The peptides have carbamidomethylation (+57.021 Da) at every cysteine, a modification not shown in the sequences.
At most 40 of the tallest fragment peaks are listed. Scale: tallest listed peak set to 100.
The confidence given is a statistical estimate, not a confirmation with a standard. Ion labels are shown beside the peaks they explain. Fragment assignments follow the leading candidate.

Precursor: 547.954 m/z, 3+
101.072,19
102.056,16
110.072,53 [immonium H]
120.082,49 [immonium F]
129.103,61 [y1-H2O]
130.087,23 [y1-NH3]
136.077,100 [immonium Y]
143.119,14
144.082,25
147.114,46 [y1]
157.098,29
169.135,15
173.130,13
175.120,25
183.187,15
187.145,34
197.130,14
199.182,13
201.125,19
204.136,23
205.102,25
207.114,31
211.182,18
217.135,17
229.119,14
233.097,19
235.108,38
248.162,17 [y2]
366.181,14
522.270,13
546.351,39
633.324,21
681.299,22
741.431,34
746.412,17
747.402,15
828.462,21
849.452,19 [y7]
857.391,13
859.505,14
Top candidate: NPTVHPFPNNIYTK - uncertain, 60%

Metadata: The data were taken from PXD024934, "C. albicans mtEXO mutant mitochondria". The sample was sourced from Candida albicans. Digestion was done with trypsin. Run on LTQ Orbitrap Elite, fragmented with HCD.